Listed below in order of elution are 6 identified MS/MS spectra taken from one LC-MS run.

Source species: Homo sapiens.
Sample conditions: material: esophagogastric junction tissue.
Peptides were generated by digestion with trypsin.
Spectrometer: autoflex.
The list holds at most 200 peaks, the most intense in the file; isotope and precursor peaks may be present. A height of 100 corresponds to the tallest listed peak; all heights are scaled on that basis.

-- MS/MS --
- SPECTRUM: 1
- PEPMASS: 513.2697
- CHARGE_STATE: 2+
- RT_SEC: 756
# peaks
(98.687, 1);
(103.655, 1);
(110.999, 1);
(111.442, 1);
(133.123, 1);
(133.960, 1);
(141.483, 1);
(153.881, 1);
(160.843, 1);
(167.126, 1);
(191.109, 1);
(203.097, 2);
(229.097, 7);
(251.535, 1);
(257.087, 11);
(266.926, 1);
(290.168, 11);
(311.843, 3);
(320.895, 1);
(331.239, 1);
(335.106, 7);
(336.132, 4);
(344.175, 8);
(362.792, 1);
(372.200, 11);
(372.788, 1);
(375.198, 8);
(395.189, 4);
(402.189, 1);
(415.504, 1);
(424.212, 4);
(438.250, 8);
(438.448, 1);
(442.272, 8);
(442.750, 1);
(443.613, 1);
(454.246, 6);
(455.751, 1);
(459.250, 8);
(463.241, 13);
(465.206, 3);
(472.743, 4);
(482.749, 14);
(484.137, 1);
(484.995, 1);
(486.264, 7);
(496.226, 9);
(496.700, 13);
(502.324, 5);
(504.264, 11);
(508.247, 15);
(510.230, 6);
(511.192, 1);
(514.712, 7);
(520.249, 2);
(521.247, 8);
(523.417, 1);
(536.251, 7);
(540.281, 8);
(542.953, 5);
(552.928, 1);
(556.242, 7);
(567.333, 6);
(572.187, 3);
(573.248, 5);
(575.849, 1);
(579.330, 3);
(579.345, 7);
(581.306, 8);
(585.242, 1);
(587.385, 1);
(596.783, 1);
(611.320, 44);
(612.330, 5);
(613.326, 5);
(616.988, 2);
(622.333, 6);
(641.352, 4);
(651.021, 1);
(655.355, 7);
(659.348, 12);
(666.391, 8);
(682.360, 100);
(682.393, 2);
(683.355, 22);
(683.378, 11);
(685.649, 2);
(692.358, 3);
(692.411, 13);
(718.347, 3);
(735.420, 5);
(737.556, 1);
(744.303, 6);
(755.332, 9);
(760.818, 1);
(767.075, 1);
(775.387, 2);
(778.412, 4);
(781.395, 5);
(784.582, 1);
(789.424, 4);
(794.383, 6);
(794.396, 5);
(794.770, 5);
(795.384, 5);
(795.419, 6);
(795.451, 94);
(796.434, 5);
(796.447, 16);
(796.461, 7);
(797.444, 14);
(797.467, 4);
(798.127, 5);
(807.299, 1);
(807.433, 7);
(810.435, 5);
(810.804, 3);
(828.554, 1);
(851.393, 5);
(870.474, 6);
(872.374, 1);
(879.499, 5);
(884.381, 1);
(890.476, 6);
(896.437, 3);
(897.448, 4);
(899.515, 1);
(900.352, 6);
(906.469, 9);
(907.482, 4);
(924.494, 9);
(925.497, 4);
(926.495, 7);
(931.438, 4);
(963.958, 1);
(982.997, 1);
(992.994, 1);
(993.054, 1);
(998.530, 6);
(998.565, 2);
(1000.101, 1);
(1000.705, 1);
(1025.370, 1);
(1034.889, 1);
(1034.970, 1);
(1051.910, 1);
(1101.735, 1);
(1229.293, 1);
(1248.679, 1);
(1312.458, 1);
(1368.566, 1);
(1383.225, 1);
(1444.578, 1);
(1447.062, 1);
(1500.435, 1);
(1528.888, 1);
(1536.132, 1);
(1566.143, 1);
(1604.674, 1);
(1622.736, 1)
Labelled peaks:
540.281 y4
611.320 y5
682.360 y6
795.451 y7
924.494 y8
486.264 b5
778.412 y7-NH3
906.469 y8-H2O
504.264 precursor-H2O++
796.447 y7 isotope
796.461 y7 isotope
797.444 y7 2nd isotope
797.467 y7 2nd isotope
925.497 y8 isotope
Plausible peptides:
#1 TELAAEVHR - 95%
Chemical formula: C43H72N14O15

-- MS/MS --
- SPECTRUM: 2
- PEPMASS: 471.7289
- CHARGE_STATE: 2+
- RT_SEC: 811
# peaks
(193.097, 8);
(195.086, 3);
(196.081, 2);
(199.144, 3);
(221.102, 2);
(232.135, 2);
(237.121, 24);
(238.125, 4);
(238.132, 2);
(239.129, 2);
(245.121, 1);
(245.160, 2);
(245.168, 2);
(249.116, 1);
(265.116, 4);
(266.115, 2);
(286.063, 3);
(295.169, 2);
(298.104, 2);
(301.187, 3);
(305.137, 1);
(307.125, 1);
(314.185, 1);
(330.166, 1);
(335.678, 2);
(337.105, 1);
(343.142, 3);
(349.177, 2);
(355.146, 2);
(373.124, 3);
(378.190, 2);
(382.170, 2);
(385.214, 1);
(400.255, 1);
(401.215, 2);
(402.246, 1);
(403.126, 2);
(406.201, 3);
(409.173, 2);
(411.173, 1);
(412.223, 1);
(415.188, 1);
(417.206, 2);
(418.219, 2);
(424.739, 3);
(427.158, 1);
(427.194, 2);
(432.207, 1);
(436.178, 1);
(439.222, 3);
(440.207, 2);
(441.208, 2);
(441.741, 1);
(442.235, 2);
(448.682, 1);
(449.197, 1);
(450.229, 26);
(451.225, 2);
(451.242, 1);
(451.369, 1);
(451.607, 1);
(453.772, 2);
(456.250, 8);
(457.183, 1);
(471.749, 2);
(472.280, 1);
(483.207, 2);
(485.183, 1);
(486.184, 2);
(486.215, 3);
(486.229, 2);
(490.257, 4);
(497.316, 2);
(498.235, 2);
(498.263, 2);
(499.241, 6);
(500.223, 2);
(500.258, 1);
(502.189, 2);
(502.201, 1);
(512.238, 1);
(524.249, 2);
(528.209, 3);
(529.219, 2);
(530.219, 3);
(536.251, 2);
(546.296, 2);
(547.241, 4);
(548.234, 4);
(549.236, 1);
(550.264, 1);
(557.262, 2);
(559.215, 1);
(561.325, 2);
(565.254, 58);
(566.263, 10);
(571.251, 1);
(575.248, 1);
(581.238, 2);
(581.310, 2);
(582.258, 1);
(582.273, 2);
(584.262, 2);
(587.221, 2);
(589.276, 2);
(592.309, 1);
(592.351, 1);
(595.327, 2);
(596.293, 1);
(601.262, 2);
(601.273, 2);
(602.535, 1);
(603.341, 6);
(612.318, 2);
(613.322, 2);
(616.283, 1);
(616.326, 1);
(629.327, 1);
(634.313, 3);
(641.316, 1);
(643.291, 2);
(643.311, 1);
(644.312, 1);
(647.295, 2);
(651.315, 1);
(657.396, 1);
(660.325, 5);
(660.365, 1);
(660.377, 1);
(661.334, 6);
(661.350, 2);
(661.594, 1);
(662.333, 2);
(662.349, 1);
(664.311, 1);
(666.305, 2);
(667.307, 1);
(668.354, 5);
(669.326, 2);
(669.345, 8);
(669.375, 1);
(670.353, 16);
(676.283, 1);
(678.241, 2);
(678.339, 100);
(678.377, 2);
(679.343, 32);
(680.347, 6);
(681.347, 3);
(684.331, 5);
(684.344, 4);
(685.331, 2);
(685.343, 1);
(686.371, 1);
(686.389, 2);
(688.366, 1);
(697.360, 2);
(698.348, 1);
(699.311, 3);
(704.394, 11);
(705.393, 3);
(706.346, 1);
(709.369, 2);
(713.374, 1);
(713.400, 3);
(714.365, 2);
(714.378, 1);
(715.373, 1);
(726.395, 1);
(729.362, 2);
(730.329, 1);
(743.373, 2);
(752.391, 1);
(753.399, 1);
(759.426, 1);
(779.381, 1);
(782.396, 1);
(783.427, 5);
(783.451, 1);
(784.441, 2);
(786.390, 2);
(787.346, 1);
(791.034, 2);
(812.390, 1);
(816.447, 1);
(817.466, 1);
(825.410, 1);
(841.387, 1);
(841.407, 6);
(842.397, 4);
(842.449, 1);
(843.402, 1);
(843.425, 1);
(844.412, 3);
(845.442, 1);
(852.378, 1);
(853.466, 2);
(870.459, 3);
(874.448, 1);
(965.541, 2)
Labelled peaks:
349.177 y3
450.229 y4
565.254 y5
678.339 y6
841.407 y7
265.116 b2
245.121 y2-NH3
547.241 y5-H2O
548.234 y5-NH3
660.325 y6-H2O
237.121 a2
330.166 int(LDT)
238.125 a2 isotope
239.129 a2 2nd isotope
549.236 y5-NH3 isotope
679.343 y6 isotope
680.347 y6 2nd isotope
681.347 y6 3rd isotope
Plausible peptides:
#1 TYLDTSSR - 99%
Chemical formula: C39H63N11O16

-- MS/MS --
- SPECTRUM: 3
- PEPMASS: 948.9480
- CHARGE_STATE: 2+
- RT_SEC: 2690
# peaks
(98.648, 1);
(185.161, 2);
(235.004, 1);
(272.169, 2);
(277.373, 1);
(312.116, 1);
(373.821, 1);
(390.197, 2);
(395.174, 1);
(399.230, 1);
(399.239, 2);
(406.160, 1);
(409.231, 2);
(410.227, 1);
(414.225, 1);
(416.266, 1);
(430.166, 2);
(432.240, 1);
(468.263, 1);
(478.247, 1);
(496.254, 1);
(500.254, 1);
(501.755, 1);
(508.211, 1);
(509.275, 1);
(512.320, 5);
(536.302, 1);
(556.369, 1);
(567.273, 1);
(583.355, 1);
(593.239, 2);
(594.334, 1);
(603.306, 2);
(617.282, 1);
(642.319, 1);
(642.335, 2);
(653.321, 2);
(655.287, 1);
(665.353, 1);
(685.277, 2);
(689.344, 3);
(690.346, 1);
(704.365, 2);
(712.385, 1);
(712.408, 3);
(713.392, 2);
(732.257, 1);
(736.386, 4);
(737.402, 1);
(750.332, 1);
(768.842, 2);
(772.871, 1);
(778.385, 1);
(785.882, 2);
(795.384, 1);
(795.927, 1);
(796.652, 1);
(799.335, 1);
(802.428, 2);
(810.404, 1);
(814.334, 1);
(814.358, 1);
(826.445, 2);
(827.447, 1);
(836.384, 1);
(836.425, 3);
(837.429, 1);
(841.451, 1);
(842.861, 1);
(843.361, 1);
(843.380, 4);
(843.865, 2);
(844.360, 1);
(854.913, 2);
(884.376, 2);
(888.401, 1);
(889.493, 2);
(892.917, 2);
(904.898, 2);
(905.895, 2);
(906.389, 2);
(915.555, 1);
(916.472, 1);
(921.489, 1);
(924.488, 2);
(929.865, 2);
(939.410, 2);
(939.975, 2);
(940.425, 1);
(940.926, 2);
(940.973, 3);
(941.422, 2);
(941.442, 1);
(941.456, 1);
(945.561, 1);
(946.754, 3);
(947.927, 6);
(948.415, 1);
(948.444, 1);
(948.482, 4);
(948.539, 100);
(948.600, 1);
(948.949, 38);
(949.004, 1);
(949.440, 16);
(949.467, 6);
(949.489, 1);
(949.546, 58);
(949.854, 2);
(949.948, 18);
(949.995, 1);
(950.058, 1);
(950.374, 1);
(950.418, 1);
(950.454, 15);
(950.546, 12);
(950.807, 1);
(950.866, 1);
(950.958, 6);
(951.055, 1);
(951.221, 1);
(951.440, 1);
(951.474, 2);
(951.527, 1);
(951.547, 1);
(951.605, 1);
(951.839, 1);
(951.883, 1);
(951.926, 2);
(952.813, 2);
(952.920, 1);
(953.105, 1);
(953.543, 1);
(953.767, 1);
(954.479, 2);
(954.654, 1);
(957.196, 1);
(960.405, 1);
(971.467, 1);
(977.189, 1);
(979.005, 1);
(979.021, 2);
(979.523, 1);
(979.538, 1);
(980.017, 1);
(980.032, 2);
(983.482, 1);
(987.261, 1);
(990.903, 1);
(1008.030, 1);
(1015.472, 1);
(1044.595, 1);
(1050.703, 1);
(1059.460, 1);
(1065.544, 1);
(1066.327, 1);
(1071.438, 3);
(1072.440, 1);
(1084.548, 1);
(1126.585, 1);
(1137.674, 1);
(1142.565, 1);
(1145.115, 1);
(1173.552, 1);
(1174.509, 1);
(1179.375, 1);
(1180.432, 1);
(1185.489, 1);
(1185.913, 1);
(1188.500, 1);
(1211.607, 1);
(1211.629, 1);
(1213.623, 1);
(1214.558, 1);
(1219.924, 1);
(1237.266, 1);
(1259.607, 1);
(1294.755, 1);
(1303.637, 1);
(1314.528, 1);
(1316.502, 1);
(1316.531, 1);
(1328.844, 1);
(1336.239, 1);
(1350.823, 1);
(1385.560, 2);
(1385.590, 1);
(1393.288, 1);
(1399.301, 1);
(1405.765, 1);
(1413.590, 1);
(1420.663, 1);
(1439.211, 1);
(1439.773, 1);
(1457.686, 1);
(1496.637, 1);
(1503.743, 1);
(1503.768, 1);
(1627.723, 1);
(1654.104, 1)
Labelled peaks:
409.231 y3
496.254 y4
814.358 y7
1071.438 y9
1185.489 y10
593.239 y10++
1314.528 y11
1385.560 y12
842.861 y14++
399.239 b3
512.320 b4
583.355 b5
712.408 b6
826.445 b7
478.247 y4-H2O
185.161 a2
940.425 precursor-NH3++
827.447 b7 isotope
843.361 y14++ isotope
843.865 y14++ 2nd isotope
844.360 y14++ 3rd isotope
940.926 precursor-NH3++ isotope
941.422 precursor-NH3++ 2nd isotope
1072.440 y9 isotope
Plausible peptides:
#1 VLWLAENPC[+57.0215]C[+57.0215]GTSPHR - 99%
Chemical formula: C81H125N25O24S2

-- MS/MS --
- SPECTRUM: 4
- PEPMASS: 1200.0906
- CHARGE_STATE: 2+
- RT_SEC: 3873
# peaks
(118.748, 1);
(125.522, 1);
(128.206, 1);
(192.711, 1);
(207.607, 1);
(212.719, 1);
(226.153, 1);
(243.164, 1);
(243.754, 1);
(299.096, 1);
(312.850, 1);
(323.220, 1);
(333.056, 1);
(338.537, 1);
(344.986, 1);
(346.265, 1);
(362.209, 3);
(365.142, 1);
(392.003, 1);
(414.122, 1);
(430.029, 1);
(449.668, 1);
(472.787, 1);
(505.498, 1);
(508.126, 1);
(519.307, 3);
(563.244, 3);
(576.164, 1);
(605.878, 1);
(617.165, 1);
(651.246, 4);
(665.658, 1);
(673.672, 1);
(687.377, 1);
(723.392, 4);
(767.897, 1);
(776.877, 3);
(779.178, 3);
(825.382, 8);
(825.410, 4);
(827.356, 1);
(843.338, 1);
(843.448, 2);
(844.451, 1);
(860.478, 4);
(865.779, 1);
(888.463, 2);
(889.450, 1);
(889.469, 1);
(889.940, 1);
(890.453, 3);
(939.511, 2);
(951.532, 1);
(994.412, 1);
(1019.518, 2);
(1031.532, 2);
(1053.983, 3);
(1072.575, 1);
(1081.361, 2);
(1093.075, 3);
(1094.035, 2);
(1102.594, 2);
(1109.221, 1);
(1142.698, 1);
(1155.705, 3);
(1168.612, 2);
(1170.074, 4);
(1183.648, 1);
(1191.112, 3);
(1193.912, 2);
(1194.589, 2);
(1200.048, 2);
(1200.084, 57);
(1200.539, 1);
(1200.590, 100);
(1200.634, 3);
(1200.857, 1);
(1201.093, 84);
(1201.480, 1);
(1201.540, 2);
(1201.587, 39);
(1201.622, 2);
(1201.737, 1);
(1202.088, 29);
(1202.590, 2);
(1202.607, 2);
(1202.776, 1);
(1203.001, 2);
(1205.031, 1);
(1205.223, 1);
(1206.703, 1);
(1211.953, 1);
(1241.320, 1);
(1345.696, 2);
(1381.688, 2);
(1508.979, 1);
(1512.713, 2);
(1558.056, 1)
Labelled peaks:
843.448 y7
1031.532 y9
1168.612 y10
888.463 b7
1019.518 b8
1200.084 precursor++
844.451 y7 isotope
889.469 b7 isotope
1200.590 precursor++ isotope
1201.093 precursor++ 2nd isotope
1201.587 precursor++ 3rd isotope
Plausible peptides:
#1 VDLFYLHMPDHSTPVEETLR - 90%
Chemical formula: C108H163N27O33S

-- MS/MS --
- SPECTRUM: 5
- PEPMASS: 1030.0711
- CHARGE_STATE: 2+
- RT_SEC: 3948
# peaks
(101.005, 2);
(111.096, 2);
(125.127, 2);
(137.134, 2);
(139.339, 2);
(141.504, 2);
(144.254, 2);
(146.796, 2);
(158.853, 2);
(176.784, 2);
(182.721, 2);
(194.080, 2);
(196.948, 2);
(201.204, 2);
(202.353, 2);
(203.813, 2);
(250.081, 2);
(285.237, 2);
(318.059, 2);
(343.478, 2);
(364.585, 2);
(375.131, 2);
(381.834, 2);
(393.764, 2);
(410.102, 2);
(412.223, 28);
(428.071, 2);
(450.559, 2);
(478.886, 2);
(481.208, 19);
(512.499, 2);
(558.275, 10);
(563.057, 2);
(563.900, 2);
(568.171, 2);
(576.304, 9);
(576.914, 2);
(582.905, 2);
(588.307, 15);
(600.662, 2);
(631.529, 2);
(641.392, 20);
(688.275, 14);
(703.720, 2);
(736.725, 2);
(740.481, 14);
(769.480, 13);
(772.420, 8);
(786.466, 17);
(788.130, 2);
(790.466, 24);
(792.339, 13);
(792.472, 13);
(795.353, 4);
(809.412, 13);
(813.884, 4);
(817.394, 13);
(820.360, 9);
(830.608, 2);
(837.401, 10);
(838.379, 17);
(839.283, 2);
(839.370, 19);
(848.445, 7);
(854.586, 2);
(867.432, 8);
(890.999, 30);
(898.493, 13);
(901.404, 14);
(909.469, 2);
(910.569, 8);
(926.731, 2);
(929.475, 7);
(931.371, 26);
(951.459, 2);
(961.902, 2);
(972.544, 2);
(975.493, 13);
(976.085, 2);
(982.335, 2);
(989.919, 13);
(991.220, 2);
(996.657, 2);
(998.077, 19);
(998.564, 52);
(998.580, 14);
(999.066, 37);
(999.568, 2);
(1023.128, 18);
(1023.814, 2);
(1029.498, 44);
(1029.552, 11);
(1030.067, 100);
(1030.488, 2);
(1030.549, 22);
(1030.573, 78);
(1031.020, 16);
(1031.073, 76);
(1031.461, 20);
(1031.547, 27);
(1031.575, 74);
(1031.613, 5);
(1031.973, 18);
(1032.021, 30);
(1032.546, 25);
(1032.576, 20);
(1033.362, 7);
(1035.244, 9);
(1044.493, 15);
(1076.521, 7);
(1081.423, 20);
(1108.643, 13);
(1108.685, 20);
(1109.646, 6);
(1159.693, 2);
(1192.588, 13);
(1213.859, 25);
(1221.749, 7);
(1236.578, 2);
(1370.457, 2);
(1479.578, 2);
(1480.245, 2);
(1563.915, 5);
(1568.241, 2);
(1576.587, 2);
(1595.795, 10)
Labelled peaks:
740.481 y7
910.569 y9
1108.685 y11
1221.749 y12
481.208 b4
838.379 b7
951.459 b8
820.360 b7-H2O
998.077 precursor-CH4SO++
1030.067 precursor++
998.580 precursor-CH4SO++ isotope
1030.573 precursor++ isotope
1031.073 precursor++ 2nd isotope
1031.575 precursor++ 3rd isotope
Plausible peptides:
#1 M[+15.9949]SVFQTQLPTLGVGALKPR - 90%
Chemical formula: C92H155N25O26S

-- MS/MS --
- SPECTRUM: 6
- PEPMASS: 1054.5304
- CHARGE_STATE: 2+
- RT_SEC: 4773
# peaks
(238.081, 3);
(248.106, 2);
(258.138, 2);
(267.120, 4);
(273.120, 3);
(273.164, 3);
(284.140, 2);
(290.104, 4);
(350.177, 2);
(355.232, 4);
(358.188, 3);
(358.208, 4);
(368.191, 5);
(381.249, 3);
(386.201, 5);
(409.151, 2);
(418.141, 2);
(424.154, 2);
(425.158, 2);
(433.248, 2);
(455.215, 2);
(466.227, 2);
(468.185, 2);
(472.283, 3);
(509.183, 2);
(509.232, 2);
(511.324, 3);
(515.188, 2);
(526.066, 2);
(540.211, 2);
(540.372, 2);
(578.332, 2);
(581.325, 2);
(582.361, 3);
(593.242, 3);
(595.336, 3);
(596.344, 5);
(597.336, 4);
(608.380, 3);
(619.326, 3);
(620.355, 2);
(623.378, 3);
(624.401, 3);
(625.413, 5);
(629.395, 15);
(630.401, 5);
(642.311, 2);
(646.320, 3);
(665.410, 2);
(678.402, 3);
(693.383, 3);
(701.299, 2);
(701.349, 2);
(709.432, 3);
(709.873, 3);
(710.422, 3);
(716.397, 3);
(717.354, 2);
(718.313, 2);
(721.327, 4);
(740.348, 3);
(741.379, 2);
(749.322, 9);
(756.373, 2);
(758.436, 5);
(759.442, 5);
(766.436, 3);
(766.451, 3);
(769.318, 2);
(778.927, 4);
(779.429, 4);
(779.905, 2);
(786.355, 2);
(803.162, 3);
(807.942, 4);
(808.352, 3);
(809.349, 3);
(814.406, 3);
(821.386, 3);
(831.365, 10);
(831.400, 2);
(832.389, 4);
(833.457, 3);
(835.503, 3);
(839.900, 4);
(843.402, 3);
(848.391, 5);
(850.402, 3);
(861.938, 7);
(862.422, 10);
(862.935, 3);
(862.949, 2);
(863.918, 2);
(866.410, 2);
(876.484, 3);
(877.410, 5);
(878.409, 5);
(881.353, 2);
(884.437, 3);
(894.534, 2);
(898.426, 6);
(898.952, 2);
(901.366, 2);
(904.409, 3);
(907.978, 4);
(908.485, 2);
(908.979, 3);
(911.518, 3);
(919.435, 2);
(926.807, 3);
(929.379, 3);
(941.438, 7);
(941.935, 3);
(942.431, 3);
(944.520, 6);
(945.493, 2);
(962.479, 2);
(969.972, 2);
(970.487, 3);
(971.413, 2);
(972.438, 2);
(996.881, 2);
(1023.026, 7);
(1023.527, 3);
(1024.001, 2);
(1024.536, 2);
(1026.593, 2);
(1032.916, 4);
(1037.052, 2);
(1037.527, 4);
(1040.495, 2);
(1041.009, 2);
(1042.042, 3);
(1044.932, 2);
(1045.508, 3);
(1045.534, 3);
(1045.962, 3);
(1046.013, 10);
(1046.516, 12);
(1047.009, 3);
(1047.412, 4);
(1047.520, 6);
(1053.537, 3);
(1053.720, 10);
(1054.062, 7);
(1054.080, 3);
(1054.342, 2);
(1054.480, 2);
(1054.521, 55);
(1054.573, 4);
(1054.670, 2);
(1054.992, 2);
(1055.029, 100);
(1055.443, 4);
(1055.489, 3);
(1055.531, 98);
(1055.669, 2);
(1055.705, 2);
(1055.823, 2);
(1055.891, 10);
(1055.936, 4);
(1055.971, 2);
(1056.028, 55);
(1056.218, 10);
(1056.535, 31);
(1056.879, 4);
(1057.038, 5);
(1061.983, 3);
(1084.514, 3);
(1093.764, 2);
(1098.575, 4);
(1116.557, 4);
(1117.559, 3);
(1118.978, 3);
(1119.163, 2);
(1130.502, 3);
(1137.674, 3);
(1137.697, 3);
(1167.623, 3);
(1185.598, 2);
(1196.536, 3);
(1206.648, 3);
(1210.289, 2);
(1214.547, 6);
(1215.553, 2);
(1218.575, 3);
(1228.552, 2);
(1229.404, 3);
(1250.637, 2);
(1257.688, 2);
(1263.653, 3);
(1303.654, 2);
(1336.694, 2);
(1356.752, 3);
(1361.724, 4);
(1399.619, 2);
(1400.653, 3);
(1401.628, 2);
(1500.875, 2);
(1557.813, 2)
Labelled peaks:
941.438 y7
1214.547 y9
1399.619 y11
861.938 y14++
273.120 b3
386.201 b4
596.344 b6
709.432 b7
766.451 b8
1167.623 b11
1196.536 y9-H2O
368.191 b4-H2O
466.227 b5-NH3
578.332 b6-H2O
876.484 b9-H2O
1037.527 b10-NH3
1250.637 b12-H2O
358.208 a4
1045.534 precursor-H2O++
1046.013 precursor-NH3++
1046.516 precursor-NH3++ isotope
1047.009 precursor-NH3++ 2nd isotope
1047.520 precursor-NH3++ 3rd isotope
1215.553 y9 isotope
Plausible peptides:
#1 QGSLPLLGQC[+57.0215]LTSYWEQK - 90%
Chemical formula: C94H146N24O29S